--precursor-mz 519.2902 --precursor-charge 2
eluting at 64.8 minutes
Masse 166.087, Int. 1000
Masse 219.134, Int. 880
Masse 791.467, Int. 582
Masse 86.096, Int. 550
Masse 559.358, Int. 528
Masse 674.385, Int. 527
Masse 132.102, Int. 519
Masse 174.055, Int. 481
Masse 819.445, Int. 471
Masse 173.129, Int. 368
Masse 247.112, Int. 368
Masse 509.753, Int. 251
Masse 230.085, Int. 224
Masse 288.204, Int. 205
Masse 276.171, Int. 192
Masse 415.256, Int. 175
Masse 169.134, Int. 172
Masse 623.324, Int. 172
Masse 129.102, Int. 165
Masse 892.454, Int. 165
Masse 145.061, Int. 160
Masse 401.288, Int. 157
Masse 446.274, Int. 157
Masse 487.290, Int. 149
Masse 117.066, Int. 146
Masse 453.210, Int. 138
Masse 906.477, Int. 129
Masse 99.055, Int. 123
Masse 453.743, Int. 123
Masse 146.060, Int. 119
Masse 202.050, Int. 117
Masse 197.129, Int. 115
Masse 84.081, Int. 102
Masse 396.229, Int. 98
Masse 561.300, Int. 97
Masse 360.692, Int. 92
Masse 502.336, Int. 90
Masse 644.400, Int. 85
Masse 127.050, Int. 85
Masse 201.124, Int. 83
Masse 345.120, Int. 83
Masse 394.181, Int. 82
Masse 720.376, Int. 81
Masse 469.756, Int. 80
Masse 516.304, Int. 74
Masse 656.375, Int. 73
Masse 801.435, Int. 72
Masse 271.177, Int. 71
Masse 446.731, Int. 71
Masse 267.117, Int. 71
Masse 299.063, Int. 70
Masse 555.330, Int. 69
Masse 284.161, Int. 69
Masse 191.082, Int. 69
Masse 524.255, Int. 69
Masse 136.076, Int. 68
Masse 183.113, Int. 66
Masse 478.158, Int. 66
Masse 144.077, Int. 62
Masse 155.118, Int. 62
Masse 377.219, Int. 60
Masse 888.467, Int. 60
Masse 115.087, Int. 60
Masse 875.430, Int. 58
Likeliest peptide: VM[+15.9949]FKTPVSI
Estimated probability: 0.99
Modifications: oxidation on M2 | Theoretical neutral mass: 1036.5627 Da | Precursor error: +3.0 ppm | Intensity explained: 44% | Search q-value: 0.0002 | Precursor neutral mass: 1036.566 Da | Order not fixed by the main ion series: none
Fragment ions: 219.13 y_2; 791.47 y_7; 86.10 imm. L/I; 132.10 y_1; 819.45 b_7; 247.11 b_2; 415.26 y_4; 623.32 b_5; 487.29 precursor-CH4SO++; 906.48 b_8; 453.74 b_8++; 84.08 imm. K-NH3; 360.69 b_6++; 644.40 y_6; 201.12 y_2-H2O; 394.18 b_3; 720.38 b_6; 469.76 y_8++; 516.30 y_5; 656.38 b_6-CH4SO; 801.44 b_7-H2O; 284.16 internal PVS; 524.26 internal M[+15.9949]FKT; 183.11 b_2-CH4SO; 377.22 internal FKT; 888.47 b_8-H2O

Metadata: organism=Homo sapiens. Recorded for this sample: run type: fraction series; strain: SK-N-MC expressing HLA-A*02:01; material: cells; health: Ewing sarcoma; treatment: interferon gamma; dose: 100 IU/mL; time: 24 h; extract: HLA class I peptides (bb7.2 immunoprecipitation); fraction: 4. Take into account that no protease digestion was applied to these peptides. The mass spectrometer used was Orbitrap Fusion, with HCD as the fragmentation method.